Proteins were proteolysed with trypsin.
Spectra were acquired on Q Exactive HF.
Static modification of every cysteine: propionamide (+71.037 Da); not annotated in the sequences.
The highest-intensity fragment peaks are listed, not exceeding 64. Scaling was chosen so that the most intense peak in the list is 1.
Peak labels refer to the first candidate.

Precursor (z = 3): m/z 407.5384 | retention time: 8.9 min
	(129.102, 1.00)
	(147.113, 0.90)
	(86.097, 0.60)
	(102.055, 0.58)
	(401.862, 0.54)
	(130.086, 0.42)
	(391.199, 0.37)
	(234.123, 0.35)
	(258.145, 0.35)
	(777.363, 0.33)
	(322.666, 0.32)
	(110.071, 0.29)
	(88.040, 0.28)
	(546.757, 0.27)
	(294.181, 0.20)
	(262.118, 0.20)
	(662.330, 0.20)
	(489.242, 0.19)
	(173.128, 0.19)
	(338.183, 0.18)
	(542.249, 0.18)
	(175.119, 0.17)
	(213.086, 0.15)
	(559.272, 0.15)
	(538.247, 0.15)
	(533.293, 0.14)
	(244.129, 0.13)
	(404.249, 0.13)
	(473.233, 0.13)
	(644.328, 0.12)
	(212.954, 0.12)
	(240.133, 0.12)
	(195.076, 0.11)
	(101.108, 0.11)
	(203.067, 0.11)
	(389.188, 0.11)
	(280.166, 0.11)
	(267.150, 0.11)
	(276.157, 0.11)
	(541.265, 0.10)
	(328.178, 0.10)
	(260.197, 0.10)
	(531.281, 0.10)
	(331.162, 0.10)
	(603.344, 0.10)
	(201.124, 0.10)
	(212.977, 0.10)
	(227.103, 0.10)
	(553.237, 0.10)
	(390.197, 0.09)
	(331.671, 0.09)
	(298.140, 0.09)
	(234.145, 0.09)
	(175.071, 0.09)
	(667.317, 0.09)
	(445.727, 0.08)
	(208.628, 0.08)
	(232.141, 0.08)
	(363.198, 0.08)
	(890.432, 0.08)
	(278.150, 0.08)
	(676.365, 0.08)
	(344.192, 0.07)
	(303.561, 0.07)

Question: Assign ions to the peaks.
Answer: 147.113: y1, 276.157: y2, 404.249: y3, 533.293: y4, 267.150: y4(2+), 662.330: y5, 331.671: y5(2+), 777.363: y6, 389.188: y6(2+), 445.727: y7(2+), 489.242: y8(2+), 546.757: y9(2+), 244.129: b2, 331.162: b3, 559.272: b5, 473.233: b8(2+), 129.102: y1-18, 130.086: y1-17, 258.145: y2-18, 644.328: y5-18, 322.666: y5-18(2+), 538.247: y9-17(2+), 227.103: b2-17, 541.265: b5-18, 542.249: b5-17, 101.108: a1, 531.281: a5, 401.862: parent-17(3+), 173.128: int(SL-28), 175.071: int(DS-28), 201.124: int(SL), 203.067: int(DS), 86.097: L/I immonium, 88.040: D immonium, 102.055: E immonium

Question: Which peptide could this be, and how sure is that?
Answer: KDSLDEEKEK
Confidence in the match: 99%